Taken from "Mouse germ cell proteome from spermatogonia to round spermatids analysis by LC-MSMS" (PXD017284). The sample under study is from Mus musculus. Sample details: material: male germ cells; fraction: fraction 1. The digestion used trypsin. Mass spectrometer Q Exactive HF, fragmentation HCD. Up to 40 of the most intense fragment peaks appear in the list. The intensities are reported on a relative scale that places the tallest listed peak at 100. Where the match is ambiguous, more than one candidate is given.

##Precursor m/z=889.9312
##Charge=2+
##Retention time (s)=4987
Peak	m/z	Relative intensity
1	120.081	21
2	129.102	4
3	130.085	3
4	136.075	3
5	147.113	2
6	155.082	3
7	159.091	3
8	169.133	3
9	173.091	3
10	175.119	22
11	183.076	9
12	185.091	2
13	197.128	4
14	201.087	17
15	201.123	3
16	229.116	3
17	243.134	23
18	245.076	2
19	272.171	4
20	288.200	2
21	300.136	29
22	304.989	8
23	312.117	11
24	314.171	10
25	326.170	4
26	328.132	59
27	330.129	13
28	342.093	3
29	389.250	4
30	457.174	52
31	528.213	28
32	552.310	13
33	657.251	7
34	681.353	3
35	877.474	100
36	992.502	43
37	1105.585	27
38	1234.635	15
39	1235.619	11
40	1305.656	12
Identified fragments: 175.119 -> y1 +R, 288.200 -> y2 +L, 389.250 -> y3 +T, 552.310 -> y4 +Y, 681.353 -> y5 +E, 877.474 -> y7 +PV, 992.502 -> y8 +D, 1105.585 -> y9 +L, 1234.635 -> y10 +E, 1305.656 -> y11 +A, 169.133 -> internal PV-CO, 173.091 -> internal EA-CO, 183.076 -> internal EA-H2O, 197.128 -> internal PV, 201.087 -> internal EA, 201.123 -> internal LD-CO, 229.116 -> internal LD, 243.134 -> internal IE, 312.117 -> internal EAE-H2O, 314.171 -> internal AIE, 326.170 -> internal LDP, 330.129 -> internal EAE, 136.075 -> immonium Y
Likeliest peptide: C(+57.02)AIEAELDPVEYTLR
Estimated confidence: 99%
Modified residues: carbamidomethylation on C1 | Elemental formula: C77H123N19O27S | Explained intensity: 59% | Cleavages seen: 10 of 14 | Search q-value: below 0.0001 | Protein match: Ribonuclease P protein subunit p20 (Pop7, Q9DCH2) | Position in protein: 9-23 | Measured neutral mass: 1777.848 Da | Order not shown by the fragments: C1-E4, P9-V10